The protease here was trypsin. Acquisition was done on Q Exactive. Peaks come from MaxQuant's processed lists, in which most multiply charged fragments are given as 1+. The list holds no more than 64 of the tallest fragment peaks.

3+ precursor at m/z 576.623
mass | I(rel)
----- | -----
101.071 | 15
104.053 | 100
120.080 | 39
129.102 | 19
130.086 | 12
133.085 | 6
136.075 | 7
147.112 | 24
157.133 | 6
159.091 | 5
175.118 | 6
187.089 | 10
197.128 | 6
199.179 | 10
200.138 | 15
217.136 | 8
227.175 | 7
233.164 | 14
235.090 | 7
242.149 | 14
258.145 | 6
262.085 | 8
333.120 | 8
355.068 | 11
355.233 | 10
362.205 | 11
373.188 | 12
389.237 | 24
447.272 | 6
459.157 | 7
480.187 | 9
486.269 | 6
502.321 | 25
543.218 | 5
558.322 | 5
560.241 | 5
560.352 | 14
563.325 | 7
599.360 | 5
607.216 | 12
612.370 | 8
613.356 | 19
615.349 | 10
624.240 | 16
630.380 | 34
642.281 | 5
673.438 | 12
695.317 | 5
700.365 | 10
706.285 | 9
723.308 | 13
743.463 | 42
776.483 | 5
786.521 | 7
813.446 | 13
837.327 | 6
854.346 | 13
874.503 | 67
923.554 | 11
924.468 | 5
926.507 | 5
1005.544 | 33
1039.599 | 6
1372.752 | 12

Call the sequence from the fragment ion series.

At charge 3+, a precursor m/z of 576.623 gives a neutral mass of 1726.847 Da.

y-ion ladder, read starting at the C-terminus, from H2O plus a proton (19.018):
y1 147.112: +128.094 = K
y3 389.237: +242.125 = possibly E + L/I, or K + N
y4 502.321: +113.084 = L/I
y5 630.380: +128.059 = Q
y6 743.463: +113.083 = L/I
y7 874.503: +131.040 = M
y8 1005.544: +131.041 = M
Step from the final y ion to the whole peptide (MH+): 722.31 = unidentified residues

b ladder as read from the N-terminus, with a proton (1.007) as the base:
b2 262.085: +261.078 = possibly C(+57.02) + T, or M(+15.99) + N
b3 333.120: +71.035 = A
b4 480.187: +147.067 = F
b6 624.240: +144.053 = possibly G + S
b7 723.308: +99.068 = V
b8 854.346: +131.038 = M

Sequence with mass gaps: [261.078 Da]AF[144.053 Da]VMMLQL[242.125 Da]K. I and L are not distinguished.

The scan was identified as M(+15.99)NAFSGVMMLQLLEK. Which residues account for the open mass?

Gap 261.078 -> M(+15.99)N (261.078)
Gap 144.053 -> SG (144.053)
Gap 242.125 -> LE (242.127)
Calculated mass 1726.846 Da; observed 1726.847 Da.

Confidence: 99%
Explained peaks: {"101.071": "Imm-Q", "104.053": "Imm-M", "120.080": "Imm-F", "129.102": "y1-H2O", "130.086": "y1-NH3", "147.112": "y1", "199.179": "internal-LL-CO", "227.175": "internal-LL", "242.149": "internal-LQ", "258.145": "y2-H2O", "262.085": "b2", "333.120": "b3", "355.233": "internal-LQL", "373.188": "internal-MLQ", "389.237": "y3", "480.187": "b4", "486.269": "internal-MLQL", "502.321": "y4", "560.241": "b6-CH4SO", "607.216": "b6-NH3", "612.370": "y5-H2O", "613.356": "y5-NH3", "624.240": "b6", "630.380": "y5", "695.317": "a7", "706.285": "b7-NH3", "723.308": "b7", "743.463": "y6", "837.327": "b8-NH3", "854.346": "b8", "874.503": "y7", "1005.544": "y8"}